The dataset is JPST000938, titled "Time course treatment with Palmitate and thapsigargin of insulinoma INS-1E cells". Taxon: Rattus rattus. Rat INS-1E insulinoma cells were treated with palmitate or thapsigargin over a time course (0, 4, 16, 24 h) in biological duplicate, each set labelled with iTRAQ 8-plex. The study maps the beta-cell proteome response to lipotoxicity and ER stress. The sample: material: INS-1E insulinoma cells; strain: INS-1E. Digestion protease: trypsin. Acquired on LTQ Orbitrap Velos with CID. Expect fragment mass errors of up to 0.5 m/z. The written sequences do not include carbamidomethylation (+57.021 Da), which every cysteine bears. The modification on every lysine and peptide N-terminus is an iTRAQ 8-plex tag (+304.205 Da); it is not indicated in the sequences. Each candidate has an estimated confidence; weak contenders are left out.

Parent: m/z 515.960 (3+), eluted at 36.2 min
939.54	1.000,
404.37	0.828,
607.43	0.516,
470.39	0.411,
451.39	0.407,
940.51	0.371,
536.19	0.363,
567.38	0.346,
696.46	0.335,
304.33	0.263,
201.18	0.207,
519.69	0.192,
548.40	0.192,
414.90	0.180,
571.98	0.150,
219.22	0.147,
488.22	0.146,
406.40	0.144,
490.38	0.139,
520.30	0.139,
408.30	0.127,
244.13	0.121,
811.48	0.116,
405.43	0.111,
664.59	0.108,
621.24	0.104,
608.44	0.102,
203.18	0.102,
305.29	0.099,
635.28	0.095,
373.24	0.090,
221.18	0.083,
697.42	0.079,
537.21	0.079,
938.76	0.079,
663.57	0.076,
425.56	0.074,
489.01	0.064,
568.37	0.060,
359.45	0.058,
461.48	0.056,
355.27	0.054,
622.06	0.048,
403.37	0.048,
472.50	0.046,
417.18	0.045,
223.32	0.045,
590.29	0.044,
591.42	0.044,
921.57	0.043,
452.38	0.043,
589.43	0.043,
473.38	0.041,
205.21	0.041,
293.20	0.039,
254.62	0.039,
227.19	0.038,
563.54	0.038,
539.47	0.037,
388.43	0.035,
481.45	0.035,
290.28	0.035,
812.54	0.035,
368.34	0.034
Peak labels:
451.39 y1
607.43 y3
304.33 y3^2
368.34 y4^2
571.98 y7^2
404.37 b1
567.38 b2
696.46 b3
811.48 b4
406.40 b4^2
939.54 b5
470.39 b5^2
519.69 b6^2
548.40 b7^2
589.43 y3-18
490.38 y6^2 or y2-18
405.43 b1+i
452.38 y1+i
568.37 b2+i
608.44 y3+i
697.42 b3+i
812.54 b4+i
940.51 b5+i
Top hit: VYEDQVGK
ID confidence: firm, 99%
Formula: C55[13C]14H112N16[15N]2O21
Cleavage: one end was not made by the enzyme